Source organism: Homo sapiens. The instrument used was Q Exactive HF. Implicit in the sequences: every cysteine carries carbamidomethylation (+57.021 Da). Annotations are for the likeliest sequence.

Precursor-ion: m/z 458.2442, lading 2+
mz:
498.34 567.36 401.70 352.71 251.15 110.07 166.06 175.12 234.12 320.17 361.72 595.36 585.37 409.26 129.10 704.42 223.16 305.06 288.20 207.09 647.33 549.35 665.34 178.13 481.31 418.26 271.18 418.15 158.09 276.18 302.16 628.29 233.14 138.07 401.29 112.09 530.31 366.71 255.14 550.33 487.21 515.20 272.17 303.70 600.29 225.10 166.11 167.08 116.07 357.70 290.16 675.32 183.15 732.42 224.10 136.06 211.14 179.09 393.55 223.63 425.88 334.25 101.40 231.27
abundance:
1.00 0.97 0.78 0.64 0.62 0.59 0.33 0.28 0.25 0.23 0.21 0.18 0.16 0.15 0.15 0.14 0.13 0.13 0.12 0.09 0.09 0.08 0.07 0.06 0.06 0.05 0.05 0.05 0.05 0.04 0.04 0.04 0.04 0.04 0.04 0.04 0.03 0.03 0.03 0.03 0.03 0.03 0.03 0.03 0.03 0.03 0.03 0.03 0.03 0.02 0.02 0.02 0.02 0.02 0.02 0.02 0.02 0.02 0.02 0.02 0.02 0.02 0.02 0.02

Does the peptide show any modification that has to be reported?
Yes. On the peptide: phosphorylation on S3.

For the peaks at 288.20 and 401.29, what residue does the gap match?
The residue matching the gap of 113.09 is leucine or isoleucine (L/I), residue mass 113.08.

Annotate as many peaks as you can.
- 498.34: y4
- 567.36: y5-H3PO4
- 401.70: y6²⁺
- 352.71: y6-H3PO4²⁺
- 251.15: b2
- 110.07: imm H
- 175.12: y1
- 320.17: b3-H3PO4
- 409.26: prec-H3PO4²⁺
- 704.42: y6-H3PO4
- 223.16: a2
- 305.06: internal-HS[Phospho]
- 288.20: y2
- 647.33: y5-H2O
- 665.34: y5
- 481.31: y4-NH3
- 271.18: y2-NH3
- 418.15: b3
- 158.09: y1-NH3
- 628.29: b5
- 233.14: b2-H2O
- 401.29: y3
- 112.09: imm R-NH3
- 530.31: b5-H3PO4
- 487.21: a4
- 515.20: b4
- 600.29: a5
- 183.15: internal-PI-CO
- 211.14: internal-PI

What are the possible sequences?
IHS[Phospho]PIIR
Confidence in the match: 0.99
Other possibilities: none in contention

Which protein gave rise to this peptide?
Bromodomain-containing protein 4 (BRD4, O60885), residues 1115 to 1121.

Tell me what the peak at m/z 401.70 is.
The identity of the m/z 401.70 peak is y6²⁺: the last 6 residues (HSPIIR), charge 2+.